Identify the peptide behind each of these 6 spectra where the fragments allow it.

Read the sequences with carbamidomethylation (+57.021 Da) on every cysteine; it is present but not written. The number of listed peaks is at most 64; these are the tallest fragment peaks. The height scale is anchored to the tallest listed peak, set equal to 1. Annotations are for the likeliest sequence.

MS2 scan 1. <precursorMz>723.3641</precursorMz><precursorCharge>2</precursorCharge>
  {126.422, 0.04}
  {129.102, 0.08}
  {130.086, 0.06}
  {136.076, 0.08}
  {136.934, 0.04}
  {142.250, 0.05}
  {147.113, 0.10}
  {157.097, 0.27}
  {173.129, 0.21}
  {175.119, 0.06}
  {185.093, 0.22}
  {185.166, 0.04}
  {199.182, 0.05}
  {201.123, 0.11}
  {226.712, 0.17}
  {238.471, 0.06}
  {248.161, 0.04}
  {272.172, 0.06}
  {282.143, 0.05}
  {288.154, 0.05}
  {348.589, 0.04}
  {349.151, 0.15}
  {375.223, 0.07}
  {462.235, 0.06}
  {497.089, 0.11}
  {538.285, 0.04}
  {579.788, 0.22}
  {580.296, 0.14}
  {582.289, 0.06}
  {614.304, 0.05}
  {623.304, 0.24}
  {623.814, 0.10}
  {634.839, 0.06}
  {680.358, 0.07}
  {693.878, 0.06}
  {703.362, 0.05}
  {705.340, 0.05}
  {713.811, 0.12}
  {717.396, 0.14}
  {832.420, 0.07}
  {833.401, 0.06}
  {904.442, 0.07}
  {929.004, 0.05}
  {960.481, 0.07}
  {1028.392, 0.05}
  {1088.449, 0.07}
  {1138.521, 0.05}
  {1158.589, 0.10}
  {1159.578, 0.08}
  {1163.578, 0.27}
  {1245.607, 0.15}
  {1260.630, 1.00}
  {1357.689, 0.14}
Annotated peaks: a2+ (173.129), y1+ (175.119), b2+ (201.123), y2+ (272.172), b3+ (288.154), y11++ (579.788), b6+ (614.304), y12++ (623.304), y7+ (717.396), y8+ (832.420), y9+ (960.481), y11+ (1158.589), y12+ (1245.607)
Putative IDs:
#1 TVSPTQDGTSSLPR, 99%
Modifications: none
Elemental formula: C59H100N18O24
Calculated monoisotopic mass: 1444.7158 Da
Cleavages seen: 7 of 13
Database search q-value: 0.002
Source protein: Tetratricopeptide repeat protein 28 (TTC28, Q96AY4)

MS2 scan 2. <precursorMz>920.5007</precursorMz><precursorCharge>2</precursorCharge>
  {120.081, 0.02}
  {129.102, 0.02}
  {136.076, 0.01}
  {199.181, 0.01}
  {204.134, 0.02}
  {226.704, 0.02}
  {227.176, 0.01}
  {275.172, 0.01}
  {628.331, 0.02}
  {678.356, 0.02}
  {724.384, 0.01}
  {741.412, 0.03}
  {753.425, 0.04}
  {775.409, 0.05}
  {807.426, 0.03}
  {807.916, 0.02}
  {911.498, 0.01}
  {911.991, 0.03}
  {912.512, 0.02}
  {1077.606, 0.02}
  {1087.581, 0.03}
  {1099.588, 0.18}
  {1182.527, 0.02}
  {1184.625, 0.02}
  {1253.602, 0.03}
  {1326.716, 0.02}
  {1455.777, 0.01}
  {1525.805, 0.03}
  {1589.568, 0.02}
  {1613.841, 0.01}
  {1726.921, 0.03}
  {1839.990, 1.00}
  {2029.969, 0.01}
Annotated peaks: none
Putative IDs: no reliable match

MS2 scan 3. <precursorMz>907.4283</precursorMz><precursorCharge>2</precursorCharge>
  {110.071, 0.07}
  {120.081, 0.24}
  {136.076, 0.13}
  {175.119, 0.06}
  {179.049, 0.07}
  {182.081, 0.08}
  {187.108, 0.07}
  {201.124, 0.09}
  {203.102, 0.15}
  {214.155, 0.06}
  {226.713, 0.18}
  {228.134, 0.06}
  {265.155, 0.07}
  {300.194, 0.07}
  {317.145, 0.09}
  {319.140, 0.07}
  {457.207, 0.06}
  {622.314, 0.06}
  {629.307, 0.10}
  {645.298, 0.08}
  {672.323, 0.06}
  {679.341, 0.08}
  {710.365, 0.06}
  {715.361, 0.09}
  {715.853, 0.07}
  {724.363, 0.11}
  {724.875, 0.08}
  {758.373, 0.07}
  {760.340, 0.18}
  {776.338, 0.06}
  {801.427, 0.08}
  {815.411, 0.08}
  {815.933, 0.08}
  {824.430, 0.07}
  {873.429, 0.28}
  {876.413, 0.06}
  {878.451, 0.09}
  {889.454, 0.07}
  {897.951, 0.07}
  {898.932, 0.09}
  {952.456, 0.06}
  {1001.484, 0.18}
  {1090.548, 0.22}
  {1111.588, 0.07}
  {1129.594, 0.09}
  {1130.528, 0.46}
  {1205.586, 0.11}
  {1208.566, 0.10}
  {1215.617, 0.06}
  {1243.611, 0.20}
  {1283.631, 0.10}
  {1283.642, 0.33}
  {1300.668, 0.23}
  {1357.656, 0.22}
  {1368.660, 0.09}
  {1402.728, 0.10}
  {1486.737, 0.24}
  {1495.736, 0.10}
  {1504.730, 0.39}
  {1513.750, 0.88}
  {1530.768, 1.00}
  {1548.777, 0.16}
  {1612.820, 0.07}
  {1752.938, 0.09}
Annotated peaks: immonium F (120.081), immonium Y (136.076), y1+ (182.081), NFG internal (319.140), y4+ (457.207), b11++ (622.314), b6+ (629.307), b12++ (679.341), b7+ (760.340), b8+ (873.429), precursor-NH3++ (898.932), b9+ (1001.484), b10+ (1130.528), a11+ (1215.617), b11+ (1243.611), b12+ (1357.656), b13-H2O+ (1486.737), b13+ (1504.730)
Putative IDs:
#1 RNSEAAMLQELNFGAY, 99%
Modifications: none
Elemental formula: C78H120N22O26S
Calculated monoisotopic mass: 1812.8465 Da
Cleavages seen: 9 of 15
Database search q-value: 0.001
Source protein: Protein arginine N-methyltransferase 5 (PRMT5, O14744)

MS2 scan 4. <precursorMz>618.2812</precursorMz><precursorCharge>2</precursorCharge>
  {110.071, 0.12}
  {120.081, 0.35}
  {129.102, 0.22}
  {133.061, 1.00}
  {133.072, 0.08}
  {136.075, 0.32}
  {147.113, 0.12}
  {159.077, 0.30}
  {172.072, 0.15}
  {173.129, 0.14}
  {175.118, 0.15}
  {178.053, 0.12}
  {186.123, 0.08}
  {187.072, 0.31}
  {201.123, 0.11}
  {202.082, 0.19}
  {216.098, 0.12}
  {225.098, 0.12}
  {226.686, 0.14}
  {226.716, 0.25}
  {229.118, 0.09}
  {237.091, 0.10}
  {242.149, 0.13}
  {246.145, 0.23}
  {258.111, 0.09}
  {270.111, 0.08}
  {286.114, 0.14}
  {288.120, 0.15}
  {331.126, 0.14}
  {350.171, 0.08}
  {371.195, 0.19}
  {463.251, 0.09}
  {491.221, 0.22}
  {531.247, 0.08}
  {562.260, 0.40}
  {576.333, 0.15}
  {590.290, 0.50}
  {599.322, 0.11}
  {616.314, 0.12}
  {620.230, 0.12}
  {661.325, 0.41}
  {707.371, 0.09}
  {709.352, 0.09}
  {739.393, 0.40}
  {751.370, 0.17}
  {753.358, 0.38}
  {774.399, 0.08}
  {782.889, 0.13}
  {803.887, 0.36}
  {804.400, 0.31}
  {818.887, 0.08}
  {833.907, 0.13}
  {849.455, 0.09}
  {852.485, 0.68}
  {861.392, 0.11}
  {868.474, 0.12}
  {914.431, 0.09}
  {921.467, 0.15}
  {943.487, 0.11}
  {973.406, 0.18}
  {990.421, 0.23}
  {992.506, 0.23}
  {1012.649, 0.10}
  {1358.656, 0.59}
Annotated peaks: y1+ (133.061), b2+ (202.082), y2-NH3+ (229.118), y2+ (246.145), b3+ (331.126), b6+ (620.230), b8+ (861.392), b9-NH3+ (973.406), b9+ (990.421)
Putative IDs:
#1 NSEAAM[+15.9949]LQELN, 99%
Modifications: oxidation on M6
Elemental formula: C49H82N14O21S
Calculated monoisotopic mass: 1234.5500 Da
Cleavages seen: 6 of 10
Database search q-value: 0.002
Source protein: Protein arginine N-methyltransferase 5 (PRMT5, O14744)

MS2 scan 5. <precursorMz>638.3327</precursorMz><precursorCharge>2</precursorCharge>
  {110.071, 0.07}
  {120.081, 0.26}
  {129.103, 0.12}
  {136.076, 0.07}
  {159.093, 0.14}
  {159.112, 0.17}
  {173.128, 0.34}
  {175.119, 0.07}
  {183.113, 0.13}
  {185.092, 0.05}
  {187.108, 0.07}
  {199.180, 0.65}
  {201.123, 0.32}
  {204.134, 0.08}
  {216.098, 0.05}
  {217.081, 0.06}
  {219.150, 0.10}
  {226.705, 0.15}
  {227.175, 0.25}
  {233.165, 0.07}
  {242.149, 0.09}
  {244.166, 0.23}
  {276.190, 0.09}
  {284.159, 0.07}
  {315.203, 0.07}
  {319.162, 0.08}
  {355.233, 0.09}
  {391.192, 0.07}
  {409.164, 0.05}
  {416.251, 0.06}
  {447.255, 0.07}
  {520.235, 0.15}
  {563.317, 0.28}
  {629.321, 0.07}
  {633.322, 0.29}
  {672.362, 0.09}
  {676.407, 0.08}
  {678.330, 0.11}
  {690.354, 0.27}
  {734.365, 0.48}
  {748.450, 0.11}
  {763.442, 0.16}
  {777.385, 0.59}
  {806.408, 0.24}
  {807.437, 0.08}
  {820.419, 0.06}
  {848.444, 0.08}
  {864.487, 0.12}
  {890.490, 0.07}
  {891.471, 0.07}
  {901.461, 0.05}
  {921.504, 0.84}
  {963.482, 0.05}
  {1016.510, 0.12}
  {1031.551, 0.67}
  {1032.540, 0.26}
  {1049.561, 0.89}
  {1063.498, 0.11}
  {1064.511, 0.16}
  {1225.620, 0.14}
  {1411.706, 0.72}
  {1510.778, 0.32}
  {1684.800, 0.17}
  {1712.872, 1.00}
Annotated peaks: immonium F (120.081), y1-H2O+ (129.103), y2+ (244.166), y3+ (315.203), precursor-H2O++ (629.321), b8+ (777.385), y9+ (891.471), y11+ (1063.498)
Putative IDs:
#1 VLDGTSGFSPAPK, 50%

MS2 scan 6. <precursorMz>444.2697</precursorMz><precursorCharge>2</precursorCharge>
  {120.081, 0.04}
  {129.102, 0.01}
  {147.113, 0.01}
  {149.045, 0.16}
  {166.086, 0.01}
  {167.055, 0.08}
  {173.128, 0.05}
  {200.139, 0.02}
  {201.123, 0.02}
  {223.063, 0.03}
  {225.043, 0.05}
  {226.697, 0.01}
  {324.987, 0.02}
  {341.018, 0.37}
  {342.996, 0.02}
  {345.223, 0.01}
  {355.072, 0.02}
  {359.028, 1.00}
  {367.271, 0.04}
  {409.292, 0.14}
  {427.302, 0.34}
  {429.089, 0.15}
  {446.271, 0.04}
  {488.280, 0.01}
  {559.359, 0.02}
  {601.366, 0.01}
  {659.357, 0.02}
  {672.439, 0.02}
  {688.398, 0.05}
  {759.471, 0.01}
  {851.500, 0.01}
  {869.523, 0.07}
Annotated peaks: y3+ (345.223), y4+ (446.271), y5+ (559.359), y6+ (672.439), y7+ (759.471)
Putative IDs:
#1 QSLLTLGR, 90%
Modifications: none
Elemental formula: C38H70N12O12
Calculated monoisotopic mass: 886.5236 Da
Cleavages seen: 5 of 7
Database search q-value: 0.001
Source protein: Kinesin-like protein KIF11 (KIF11, P52732)

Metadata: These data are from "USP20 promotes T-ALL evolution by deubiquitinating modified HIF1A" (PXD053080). The sample was obtained from Homo sapiens. Digestion protease: trypsin. Which instrument? Orbitrap Exploris 480. Processing: isotope clusters collapsed and converted to charge 1; other peaks left as measured.